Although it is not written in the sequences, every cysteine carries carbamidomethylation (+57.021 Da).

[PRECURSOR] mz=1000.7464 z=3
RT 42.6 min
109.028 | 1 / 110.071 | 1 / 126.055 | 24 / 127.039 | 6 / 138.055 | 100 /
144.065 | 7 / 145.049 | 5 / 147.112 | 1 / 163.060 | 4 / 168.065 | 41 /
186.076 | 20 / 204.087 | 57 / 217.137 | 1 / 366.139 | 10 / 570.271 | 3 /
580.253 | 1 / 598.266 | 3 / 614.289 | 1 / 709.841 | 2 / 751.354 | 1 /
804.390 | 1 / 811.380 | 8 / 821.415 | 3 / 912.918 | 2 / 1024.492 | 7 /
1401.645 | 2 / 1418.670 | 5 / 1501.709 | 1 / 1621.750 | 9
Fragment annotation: no assignments
Sequences that fit: unidentified
Neutral mass: 2999.217 Da

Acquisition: The sample is from Mus musculus. Tissue proteins digested, glycopeptides enriched and desialylated (sialidase), optionally fractionated on ODS; analysed on monolithic column nanoLC with LTQ Orbitrap Velos, data-dependent HCD. Sample conditions: material: spleen. Digestion was done with trypsin. What were the spectra measured on? LTQ Orbitrap Velos.